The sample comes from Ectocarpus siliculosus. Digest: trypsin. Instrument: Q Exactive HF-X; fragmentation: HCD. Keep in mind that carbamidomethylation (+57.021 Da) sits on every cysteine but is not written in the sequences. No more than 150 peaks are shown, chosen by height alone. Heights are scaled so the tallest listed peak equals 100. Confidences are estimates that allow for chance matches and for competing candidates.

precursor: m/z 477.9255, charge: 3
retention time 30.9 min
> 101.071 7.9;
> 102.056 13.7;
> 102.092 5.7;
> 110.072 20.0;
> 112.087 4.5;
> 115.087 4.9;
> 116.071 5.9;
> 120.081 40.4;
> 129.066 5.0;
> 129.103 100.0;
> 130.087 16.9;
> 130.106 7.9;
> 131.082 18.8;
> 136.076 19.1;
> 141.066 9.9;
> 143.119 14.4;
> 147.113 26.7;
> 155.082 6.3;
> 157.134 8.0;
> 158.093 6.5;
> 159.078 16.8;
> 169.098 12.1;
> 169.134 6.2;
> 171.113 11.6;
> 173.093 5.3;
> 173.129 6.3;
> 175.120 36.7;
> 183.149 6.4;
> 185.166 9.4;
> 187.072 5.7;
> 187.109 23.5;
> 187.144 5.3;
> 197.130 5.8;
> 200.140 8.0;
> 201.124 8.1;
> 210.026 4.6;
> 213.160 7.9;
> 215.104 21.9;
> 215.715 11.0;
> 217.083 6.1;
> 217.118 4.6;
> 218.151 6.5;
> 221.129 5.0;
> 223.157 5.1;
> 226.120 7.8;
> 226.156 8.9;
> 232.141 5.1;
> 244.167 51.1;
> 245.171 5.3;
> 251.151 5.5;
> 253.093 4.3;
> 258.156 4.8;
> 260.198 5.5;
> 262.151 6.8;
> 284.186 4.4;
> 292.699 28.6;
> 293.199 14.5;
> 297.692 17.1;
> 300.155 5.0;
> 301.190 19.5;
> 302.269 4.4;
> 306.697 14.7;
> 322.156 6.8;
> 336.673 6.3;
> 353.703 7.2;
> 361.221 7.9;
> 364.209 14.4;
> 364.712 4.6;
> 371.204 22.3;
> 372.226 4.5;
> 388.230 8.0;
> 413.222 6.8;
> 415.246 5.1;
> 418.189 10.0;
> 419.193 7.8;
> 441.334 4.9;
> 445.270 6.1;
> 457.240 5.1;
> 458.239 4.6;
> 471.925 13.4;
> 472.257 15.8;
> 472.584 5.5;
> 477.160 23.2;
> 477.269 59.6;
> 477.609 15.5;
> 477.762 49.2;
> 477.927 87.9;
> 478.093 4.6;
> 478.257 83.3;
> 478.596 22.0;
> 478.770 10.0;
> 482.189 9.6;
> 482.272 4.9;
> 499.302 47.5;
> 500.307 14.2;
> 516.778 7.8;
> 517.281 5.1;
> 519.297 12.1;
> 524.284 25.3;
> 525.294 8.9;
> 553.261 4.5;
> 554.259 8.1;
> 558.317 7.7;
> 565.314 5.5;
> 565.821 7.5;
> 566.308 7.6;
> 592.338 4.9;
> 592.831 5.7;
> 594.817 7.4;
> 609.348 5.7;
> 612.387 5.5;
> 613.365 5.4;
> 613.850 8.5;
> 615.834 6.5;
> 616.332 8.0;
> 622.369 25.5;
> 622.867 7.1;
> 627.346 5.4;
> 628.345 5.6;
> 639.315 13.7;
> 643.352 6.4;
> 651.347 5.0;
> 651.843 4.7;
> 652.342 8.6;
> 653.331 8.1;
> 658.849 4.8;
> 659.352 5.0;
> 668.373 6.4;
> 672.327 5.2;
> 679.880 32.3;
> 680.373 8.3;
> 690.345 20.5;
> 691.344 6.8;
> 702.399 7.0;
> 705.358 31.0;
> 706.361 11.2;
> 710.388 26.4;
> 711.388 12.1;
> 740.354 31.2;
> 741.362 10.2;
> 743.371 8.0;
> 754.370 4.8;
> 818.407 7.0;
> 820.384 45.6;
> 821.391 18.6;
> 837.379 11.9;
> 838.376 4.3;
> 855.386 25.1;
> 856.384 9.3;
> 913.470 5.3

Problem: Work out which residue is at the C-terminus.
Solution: Lysine, symbol K.

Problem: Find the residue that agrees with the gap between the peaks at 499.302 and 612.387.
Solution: Observed 113.085, residue mass 113.084, matched to leucine or isoleucine (L/I).

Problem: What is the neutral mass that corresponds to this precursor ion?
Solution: Result 1430.755 Da; calc: (m/z − 1.00728) × 3.

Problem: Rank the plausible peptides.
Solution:
1. RVDKIDGEFAGPK (confidence 99%)

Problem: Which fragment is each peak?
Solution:
y1-18 129.10
precursor^3+ 477.93
precursor^3+ iso1 478.26
y2 244.17
b4 499.30
y8 820.38
imm(F) 120.08
y7 705.36
y1 147.11
b6-17 710.39
b3 371.20
precursor^3+ iso2 478.60
y3 301.19
y8 iso1 821.39
b5-18^2+ 297.69
y1-17 130.09
precursor-17^3+ 472.26
b5^2+ 306.70
b6^2+ 364.21
b4 iso1 500.31
imm(E) 102.06
precursor-18^3+ 471.93
y5 519.30
b6-17 iso1 711.39
y7 iso1 706.36
y2-18 226.16
y1-18 iso1 130.11
AGP internal 226.12
b11^2+ 594.82
b5 612.39
y2 iso1 245.17
b8 913.47
b8^2+ 457.24
b4-17 482.27
b6^2+ iso1 364.71
y4 372.23
imm(R-17) 112.09

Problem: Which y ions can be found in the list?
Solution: y1, y2, y3, y4, y5, y7 and y8.

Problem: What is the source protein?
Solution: Uncharacterized protein (Esi_0139_0023, D7FJZ8), residues 214 to 226.

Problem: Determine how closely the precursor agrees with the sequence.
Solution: Calculated m/z 477.9245 implies an error of +2.0 ppm.